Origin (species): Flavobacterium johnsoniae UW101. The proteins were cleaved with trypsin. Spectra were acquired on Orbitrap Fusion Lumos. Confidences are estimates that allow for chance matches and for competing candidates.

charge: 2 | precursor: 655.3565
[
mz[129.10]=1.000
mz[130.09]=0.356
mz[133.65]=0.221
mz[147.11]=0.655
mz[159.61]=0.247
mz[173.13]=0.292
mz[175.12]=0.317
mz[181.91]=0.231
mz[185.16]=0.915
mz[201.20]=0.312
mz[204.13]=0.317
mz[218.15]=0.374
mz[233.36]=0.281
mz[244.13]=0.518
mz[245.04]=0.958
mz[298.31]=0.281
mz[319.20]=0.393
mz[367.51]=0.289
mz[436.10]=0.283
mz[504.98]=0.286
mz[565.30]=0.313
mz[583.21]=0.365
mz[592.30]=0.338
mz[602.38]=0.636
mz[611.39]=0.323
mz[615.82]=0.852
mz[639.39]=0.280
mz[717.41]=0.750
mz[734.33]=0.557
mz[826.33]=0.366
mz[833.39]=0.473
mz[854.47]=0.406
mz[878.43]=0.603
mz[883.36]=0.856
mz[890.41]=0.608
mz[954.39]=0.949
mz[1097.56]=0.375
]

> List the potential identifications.
IVENHN[+0.9840]GIITAK (prob. 0.99)

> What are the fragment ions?
| m/z | ion |
|---|---|
| 129.10 | y1-H2O+ |
| 185.16 | a2+ |
| 717.41 | y7+ |
| 147.11 | y1+ |
| 602.38 | y6+ |
| 878.43 | b8+ |
| 854.47 | y8+ |
| 319.20 | y3+ |
| 1097.56 | y10+ |
| 218.15 | y2+ |
| 130.09 | y1-NH3+ |